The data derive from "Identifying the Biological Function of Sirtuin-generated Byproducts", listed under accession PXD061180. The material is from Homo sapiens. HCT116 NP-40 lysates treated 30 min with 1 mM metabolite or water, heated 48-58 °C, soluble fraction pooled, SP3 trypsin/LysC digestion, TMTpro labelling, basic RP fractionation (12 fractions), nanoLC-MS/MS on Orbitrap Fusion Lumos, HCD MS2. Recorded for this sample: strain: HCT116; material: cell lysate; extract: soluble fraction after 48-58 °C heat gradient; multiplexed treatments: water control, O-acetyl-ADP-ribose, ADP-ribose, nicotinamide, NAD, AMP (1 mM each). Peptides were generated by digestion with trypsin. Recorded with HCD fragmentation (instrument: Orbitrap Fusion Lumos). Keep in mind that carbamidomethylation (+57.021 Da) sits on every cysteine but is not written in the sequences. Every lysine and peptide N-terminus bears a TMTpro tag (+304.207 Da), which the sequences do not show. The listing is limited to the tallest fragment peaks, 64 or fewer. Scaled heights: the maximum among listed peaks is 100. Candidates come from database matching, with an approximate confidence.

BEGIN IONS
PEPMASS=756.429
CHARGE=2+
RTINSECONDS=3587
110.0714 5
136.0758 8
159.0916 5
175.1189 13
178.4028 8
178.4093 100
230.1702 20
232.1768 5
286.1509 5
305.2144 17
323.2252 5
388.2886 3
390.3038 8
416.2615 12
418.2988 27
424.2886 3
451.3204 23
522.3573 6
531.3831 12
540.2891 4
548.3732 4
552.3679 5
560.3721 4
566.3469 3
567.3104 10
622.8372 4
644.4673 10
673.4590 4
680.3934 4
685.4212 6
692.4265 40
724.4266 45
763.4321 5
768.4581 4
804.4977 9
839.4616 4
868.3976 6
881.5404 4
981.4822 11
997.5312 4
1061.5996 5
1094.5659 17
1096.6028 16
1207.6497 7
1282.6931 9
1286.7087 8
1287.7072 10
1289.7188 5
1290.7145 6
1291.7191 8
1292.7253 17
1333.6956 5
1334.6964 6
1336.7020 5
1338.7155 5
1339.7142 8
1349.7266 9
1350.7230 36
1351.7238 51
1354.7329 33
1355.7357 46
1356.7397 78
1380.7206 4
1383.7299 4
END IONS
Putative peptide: LILCYEIQR
Conf.: confident
Molecular formula: C62[13C]7H115N15[15N]2O18S; Theoretical neutral mass: 1510.8502 Da; Matched intensity: 20%; Cleavages seen: 6 of 8; Source protein: Serine/threonine-protein kinase MRCK beta (CDC42BPB, Q9Y5S2); Residues: 1351-1359; Residues whose order the peaks leave open: Y5-E6, I7-Q8
Peak identities:
| m/z | ion |
|---|---|
| 418.30 | b1+ |
| 305.21 | whole tag |
| 1094.57 | y8+ |
| 1096.60 | b6+ |
| 175.12 | y1+ |
| 531.38 | b2+ |
| 416.26 | y3+ |
| 981.48 | y7+ |
| 644.47 | b3+ |
| 804.50 | b4+ |
| 136.08 | Y immonium |
| 390.30 | a1+ |
| 868.40 | y6+ |
| 286.15 | y2-NH3+ |